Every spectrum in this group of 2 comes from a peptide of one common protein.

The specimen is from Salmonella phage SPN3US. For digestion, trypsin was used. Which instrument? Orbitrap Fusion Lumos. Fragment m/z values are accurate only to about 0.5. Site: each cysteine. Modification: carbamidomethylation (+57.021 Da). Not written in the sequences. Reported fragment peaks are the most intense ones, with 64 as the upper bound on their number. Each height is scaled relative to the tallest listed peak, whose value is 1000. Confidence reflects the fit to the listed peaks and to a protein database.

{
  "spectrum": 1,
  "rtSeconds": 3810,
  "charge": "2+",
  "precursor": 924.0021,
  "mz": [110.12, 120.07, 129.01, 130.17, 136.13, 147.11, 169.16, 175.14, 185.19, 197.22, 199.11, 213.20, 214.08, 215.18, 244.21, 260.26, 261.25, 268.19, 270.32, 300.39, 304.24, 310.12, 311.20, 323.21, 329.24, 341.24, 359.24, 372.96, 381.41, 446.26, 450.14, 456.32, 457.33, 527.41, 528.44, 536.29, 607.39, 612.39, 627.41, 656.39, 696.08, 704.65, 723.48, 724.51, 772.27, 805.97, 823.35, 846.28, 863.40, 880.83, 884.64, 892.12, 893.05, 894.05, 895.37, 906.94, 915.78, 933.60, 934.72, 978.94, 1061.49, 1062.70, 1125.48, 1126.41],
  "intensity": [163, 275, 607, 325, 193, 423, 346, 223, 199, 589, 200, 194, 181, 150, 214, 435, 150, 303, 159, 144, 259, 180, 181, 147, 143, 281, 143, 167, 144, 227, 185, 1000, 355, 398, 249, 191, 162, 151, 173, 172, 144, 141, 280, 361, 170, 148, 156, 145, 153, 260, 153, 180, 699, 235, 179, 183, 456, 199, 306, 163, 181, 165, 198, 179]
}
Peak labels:
mz,ion
120.07,F immonium
147.11,y1+ or a2+
175.14,b2+
260.26,y2+
304.24,b3-H2O+
341.24,y3-H2O+
359.24,y3+
456.32,y4+
457.33,y4+ iso1
527.41,y5+
723.48,y7+
933.60,y9+
Potential peptides:
* SSFM[Oxidation]TTDKPIPVAPVIK | almost certain, 99%

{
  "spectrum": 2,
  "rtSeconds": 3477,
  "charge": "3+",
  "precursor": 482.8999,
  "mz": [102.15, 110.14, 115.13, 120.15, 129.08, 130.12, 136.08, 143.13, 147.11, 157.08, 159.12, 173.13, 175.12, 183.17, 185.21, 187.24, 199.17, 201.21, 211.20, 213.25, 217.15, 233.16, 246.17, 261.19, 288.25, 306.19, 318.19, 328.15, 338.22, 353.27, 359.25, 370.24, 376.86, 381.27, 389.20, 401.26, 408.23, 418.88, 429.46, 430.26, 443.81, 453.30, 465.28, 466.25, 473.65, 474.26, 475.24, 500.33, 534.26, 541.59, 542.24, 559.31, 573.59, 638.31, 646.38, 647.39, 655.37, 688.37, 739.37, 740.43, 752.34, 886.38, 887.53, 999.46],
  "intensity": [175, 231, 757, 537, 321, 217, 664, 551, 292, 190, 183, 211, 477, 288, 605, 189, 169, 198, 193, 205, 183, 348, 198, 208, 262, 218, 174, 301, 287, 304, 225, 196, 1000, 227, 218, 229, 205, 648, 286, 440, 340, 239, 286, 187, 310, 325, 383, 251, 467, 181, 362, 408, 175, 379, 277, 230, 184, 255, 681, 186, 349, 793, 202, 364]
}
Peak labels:
mz,ion
110.14,H immonium
115.13,a2+
120.15,F immonium
136.08,Y immonium
143.13,b2+
157.08,y1-H2O+
175.12,y1+
338.22,y2+
370.24,y5++
443.81,y6++
475.24,y3+
500.33,y7++
638.31,y4+
688.37,y11++
739.37,y5+
740.43,y5+ iso1
886.38,y6+
887.53,y6+ iso1
999.46,y7+
Potential peptides:
* AAGTM[Oxidation]LFTYHYR | almost certain, 99%

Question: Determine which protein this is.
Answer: Putative virion structural protein 9 (SPN3US_0082, G5DEH5).

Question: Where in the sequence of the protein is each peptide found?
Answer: AAGTMLFTYHYR (512-523), SSFMTTDKPIPVAPVIK (643-659).

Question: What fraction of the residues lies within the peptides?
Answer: Sequence coverage: 29/727 residues, 4%.